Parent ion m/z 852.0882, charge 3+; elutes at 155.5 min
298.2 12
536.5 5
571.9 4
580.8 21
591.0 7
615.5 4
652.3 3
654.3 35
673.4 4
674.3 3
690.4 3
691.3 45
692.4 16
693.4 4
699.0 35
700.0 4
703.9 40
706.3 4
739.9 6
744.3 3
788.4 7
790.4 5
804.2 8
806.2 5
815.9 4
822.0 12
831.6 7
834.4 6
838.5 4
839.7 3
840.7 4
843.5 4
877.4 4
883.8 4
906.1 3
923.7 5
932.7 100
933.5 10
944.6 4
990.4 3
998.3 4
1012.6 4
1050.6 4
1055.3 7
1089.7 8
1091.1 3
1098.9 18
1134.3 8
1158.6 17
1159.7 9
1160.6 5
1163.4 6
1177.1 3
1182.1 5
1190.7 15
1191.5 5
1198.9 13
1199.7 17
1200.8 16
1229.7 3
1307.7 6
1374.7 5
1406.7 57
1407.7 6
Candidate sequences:
1. [+229.1629]-ESLNASIVDAINQAADC[+57.0215]WGIR + a sodium ion in place of a proton (+21.982 Da) (site open) | strong, 90%
Source protein: Stomatin-like protein 2, mitochondrial (STOML2, Q9UJZ1)
Protein's organism: Homo sapiens
Ion assignments: b16++ at 932.7; y5+ at 691.3; y20++ at 1098.9; y5+ 13C at 692.4; y10+ or b20++ at 1190.7; b19++ at 1134.3; b13++ at 804.2; y19++ at 1055.3; y6-H2O+ at 788.4; b6+ at 831.6; y12+ at 1374.7; b17++ at 1012.6; b7+ at 944.6; y11++ at 652.3; y16++ at 906.1; b14++ at 839.7

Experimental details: The sample is from Homo sapiens. Sample details: fraction: 2. Proteolysis was carried out with trypsin. Data were collected with CID fragmentation on Orbitrap Fusion Lumos. The fragment scans are low resolution (about ±0.5 m/z).